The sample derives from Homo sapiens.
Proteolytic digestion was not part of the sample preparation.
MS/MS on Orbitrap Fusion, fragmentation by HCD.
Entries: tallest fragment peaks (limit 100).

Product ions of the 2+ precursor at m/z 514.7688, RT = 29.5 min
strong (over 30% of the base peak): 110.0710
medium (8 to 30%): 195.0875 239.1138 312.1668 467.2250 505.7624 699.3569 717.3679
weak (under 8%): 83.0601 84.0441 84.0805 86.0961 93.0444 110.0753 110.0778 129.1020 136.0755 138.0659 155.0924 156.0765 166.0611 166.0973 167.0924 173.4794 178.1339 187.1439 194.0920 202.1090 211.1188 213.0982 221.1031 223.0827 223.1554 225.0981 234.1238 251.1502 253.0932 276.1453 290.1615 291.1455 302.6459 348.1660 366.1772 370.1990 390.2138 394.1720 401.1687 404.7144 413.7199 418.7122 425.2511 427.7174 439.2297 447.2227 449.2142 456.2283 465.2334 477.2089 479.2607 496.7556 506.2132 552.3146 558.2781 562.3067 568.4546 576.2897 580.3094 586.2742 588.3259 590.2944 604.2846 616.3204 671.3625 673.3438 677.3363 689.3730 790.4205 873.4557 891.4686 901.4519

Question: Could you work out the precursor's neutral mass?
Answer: A neutral mass of 1027.523 Da follows from (m/z − 1.00728) × 2.

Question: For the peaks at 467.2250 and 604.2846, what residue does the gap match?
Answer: The step is 137.0596; histidine (H) has residue mass 137.0589 and matches it.

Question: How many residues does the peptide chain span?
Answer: A total of 9 residues.

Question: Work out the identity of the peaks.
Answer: immonium H (110.0710) | prec-H2O 2+ (505.7624) | y(3) (312.1668) | b(6) (717.3679) | b(2) (239.1138) | int(HG) (195.0875) | b(4) (467.2250) | b(6)-H2O (699.3569) | b(7) 2+ (427.7174) | y(8) (891.4686) | b(5) (604.2846) | y(7) (790.4205) | b(4)-H2O (449.2142) | int(LDH) (366.1772) | immonium L/I (86.0961) | a(6) (689.3730) | int(HL) (251.1502) | b(5)-H2O (586.2742) | b(7)-H2O 2+ (418.7122) | y(5) (562.3067) | b(8) 2+ (456.2283) | int(DH) (253.0932) | a(5) (576.2897) | int(HL-CO) (223.1554) | int(DH-CO) (225.0981) | a(4) (439.2297) | a(2) (211.1188) | b(8)-H2O 2+ (447.2227) | y(6) (677.3363) | int(HG-CO) (167.0924) | y(4) (425.2511) | int(LDHL) (479.2607) | b(2)-H2O (221.1031) | y(8)-H2O (873.4557) | b(5) 2+ (302.6459)

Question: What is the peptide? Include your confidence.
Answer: HTLDHLHGV, 99%

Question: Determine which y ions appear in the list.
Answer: y3, y4, y5, y6, y7 and y8.

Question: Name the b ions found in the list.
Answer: b2, b4, b5, b6, b7 and b8.